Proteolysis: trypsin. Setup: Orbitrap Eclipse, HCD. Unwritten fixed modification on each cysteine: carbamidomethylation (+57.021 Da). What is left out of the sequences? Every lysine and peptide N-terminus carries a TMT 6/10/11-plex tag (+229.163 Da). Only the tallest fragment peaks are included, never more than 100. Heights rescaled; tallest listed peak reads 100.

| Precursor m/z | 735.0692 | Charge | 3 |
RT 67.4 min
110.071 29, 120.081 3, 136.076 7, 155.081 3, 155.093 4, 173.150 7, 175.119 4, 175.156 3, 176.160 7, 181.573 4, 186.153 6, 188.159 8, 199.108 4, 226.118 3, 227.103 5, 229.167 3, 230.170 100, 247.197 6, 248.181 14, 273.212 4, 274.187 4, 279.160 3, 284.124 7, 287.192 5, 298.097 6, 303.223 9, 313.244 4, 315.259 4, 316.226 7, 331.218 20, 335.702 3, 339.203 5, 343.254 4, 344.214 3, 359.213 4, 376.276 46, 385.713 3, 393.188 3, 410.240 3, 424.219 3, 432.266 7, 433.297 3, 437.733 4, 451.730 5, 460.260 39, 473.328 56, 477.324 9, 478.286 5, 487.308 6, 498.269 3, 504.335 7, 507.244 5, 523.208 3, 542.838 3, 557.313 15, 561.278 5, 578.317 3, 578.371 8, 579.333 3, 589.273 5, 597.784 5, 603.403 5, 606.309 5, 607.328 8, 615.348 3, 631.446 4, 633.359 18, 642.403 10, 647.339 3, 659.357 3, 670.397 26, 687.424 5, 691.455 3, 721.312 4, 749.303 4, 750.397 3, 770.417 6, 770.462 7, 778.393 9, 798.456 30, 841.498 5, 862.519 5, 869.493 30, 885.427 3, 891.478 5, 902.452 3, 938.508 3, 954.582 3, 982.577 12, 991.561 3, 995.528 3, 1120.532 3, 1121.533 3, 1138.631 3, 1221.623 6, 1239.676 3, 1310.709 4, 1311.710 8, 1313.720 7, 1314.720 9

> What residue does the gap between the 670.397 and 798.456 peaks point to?
The spacing comes out at 128.059. That corresponds to glutamine (Q), residue mass 128.059.

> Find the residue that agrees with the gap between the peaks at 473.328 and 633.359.
Measured gap 160.031 versus residue mass 160.031: a match to cysteine (C) with carbamidomethylation.

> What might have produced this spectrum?
TEPLQALPEGPAHCPK 99%

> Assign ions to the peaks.
110.071 imm H
155.081 int. GP
199.108 int. EP-CO
226.118 int. GPA
227.103 int. EP
230.170 intact tag
284.124 int. PEG
298.097 int. HC
303.223 a1
331.218 b1
339.203 int. PLQ
376.276 y1
385.713 y4 2+
410.240 int. PLQA
432.266 a2
460.260 b2
473.328 y2
498.269 y7 2+
557.313 b3
589.273 int. PEGPAH
615.348 y3-H2O
633.359 y3
642.403 a4
670.397 b4
770.417 y4
770.462 a5
798.456 b5
841.498 a6
869.493 b6
938.508 y6
954.582 a7
982.577 b7
995.528 y7
1221.623 y9

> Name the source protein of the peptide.
Protein dispatched homolog 2 (Disp2, Q8CIP5), residues 1203 to 1218.

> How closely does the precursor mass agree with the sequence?
Theory gives m/z 735.0697; the error is then -0.7 ppm.